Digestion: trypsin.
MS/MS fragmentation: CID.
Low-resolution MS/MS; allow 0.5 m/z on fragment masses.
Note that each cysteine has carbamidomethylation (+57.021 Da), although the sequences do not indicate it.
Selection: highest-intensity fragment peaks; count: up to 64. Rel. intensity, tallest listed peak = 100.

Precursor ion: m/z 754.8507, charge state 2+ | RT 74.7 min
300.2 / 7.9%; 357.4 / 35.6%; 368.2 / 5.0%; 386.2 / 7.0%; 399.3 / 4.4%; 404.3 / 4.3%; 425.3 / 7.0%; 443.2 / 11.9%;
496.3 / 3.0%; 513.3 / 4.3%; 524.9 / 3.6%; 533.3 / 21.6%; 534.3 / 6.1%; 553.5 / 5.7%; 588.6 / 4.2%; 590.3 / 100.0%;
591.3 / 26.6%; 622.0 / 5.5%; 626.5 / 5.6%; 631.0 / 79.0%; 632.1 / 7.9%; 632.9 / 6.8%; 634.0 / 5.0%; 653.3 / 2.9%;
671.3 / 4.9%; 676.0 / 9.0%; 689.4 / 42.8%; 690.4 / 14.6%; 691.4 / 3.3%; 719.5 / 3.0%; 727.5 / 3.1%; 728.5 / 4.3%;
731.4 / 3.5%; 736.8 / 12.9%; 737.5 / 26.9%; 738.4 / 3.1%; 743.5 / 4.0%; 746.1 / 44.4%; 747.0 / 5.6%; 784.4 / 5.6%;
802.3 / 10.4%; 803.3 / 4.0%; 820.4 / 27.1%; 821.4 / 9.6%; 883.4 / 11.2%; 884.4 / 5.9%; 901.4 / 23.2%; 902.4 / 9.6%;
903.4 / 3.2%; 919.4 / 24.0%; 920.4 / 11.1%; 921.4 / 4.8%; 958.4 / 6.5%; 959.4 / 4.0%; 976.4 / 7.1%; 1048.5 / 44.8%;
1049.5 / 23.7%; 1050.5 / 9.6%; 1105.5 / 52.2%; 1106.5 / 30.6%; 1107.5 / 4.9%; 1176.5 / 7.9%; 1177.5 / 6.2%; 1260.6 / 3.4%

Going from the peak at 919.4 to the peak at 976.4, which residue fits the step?
Delta = 57.0; match: glycine (G) (residue mass 57.0).

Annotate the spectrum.
533.3 y4, 590.3 y5 +G, 689.4 y6 +V, 820.4 y7 +M, 1048.5 y9 +PM, 524.9 y9++, 1105.5 y10 +G, 553.5 y10++, 1176.5 y11 +A, 676.0 y13++ +SS, 404.3 b5, 919.4 b10, 976.4 b11 +G, 386.2 b5-H2O, 443.2 b6-H2O, 802.3 b9-H2O, 901.4 b10-H2O, 958.4 b11-H2O, 746.1 parent-H2O++, 534.3 y4 M+1, 591.3 y5 M+1, 690.4 y6 M+1, 821.4 y7 M+1, 902.4 b10-H2O M+1, 920.4 b10 M+1, 959.4 b11-H2O M+1, 1049.5 y9 M+1, 1106.5 y10 M+1, 1177.5 y11 M+1

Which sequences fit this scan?
- TGSSAGPMMVGPNFR, 99%

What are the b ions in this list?
b5, b10 and b11.